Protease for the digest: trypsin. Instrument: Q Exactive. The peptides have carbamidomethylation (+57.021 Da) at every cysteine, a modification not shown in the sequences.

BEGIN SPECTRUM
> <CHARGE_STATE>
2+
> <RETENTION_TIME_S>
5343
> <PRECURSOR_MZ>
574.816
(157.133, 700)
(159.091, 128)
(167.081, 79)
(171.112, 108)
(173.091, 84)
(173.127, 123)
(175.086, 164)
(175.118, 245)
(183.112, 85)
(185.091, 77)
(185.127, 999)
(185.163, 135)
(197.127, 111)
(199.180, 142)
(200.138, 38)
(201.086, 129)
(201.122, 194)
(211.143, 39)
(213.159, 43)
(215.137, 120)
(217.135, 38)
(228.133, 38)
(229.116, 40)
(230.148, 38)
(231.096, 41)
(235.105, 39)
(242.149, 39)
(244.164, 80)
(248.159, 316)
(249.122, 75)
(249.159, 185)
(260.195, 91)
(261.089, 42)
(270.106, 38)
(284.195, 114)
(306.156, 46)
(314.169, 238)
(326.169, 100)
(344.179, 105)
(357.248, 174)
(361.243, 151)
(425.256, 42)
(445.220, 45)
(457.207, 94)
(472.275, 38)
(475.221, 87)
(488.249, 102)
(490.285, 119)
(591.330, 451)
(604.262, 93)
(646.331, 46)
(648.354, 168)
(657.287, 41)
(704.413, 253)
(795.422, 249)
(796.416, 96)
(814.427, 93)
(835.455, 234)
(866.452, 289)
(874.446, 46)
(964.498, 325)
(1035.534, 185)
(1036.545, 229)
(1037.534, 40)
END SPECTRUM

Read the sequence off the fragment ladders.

At charge 2+, a precursor m/z of 574.816 gives a neutral mass of 1147.617 Da.

Starting from water plus a proton (19.018), the y series reads from the C-terminus:
y2 248.159: +229.141 = possibly K + T (order not shown)
y3 361.243: +113.084 = L/I
y4 490.285: +129.042 = E
y5 591.330: +101.045 = T
y6 704.413: +113.083 = L/I
y7 835.455: +131.042 = M
y8 964.498: +129.043 = E
y9 1035.534: +71.036 = A
Difference between MH+ and the last y ion: 113.09 = L/I

With a proton (1.007) as the starting point, the b ladder from the N-terminus reads:
b2 185.127: +184.120 = possibly A + L/I (order not shown)
b3 314.169: +129.042 = E

Putting the steps together: LAEMLTEL[229.141 Da]. This is not a full sequence. Leu and Ile weigh the same, so both are written L.

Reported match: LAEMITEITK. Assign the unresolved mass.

TK accounts for the 229.141 gap (calc. 229.143).
The whole peptide comes to 1147.616 Da, against 1147.617 measured.

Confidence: confident, 99%
Interpreted peaks: {"a2": 157.13, "int AE-CO": 173.09, "b2": 185.13, "int IT-H2O": 197.13, "int AE": 201.09, "int IT": 215.14, "y2-H2O": 230.15, "int TE": 231.10, "y2": 248.16, "int EM": 261.09, "b3": 314.17, "int ITE-H2O": 326.17, "int ITE": 344.18, "y3": 361.24, "y4-H2O": 472.28, "int EMIT": 475.22, "y4": 490.29, "y5": 591.33, "y6": 704.41, "y7": 835.46, "y8": 964.50, "y9": 1035.53, "y9 M+1": 1036.55}